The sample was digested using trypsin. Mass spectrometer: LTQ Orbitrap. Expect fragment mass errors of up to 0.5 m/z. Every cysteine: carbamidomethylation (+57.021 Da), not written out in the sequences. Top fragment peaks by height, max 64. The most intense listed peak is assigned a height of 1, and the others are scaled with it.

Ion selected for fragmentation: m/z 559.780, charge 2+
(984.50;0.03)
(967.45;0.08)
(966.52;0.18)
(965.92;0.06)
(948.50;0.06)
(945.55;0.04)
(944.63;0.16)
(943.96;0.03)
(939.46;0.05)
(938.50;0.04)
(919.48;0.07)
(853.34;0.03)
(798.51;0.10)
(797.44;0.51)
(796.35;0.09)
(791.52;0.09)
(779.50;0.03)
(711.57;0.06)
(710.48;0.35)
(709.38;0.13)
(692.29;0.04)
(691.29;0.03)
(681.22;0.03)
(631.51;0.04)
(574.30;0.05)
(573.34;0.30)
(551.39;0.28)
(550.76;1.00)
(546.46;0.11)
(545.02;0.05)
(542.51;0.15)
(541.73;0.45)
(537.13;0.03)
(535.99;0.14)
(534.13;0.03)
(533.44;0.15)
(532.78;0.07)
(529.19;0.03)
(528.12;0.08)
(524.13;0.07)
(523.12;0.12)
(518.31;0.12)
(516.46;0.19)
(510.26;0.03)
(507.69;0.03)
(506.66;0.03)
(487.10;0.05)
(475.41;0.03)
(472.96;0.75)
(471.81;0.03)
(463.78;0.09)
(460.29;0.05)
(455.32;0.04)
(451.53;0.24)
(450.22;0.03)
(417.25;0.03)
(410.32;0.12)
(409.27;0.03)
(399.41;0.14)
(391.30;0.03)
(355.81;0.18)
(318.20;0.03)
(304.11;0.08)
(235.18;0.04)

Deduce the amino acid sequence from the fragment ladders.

The precursor's neutral mass is 1117.545 Da, given m/z 559.780 and charge 2+.

y ions in order from the C-terminus, measured from water plus a proton (19.018):
y(n) 410.32: +391.30 = an unresolved gap
y(n) 573.34: +163.02 = Y
y(n) 710.48: +137.14 = H
y(n) 797.44: +86.96 = S
y(n) 944.63: +147.19 = F
Interval from the last y ion to the full peptide (MH+): 173.92 = maybe S + S

b series (read from the N-terminus; start 1.007, a proton):
b(n) 409.27: +408.26 = an unresolved gap
b(n) 546.46: +137.19 = H
b(n) 709.38: +162.92 = Y
b(n) 796.35: +86.97 = S
b(n) 853.34: +56.99 = G
b(n) 966.52: +113.18 = L/I
Between the last b ion and the whole peptide (MH+ - H2O): 134.02 = an unresolved gap

The steps fix [173.92]FSHYSGL[134.02], where a mass stands for residues that they leave open. Each L may be isoleucine.

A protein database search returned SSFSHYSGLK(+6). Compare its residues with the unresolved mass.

173.92 = SS (calculated 174.064)
134.02 = K(+6) (calculated 134.115)
The peptide's calculated mass is 1117.550 Da.

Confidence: 0.99
Explained peaks: 550.76 parent-18^2+ | 472.96 y8^2+ | 797.44 y7 | 710.48 y6 | 573.34 y5 | 516.46 y9^2+ | 355.81 y6^2+ | 966.52 b9 | 944.63 y8 | 399.41 y7^2+ | 709.38 b6 | 410.32 y4 | 518.31 a5 | 546.46 b5 | 798.51 y7 iso1 | 796.35 b7 | 463.78 y8-18^2+ | 967.45 b9 iso1 | 304.11 b3-18 | 948.50 b9-18 | 711.57 y6 iso1 | 574.30 y5 iso1 | 945.55 y8 iso1 | 938.50 a9 | 391.30 b4-18 | 853.34 b8 | 779.50 y7-18 | 691.29 b6-18 | 409.27 b4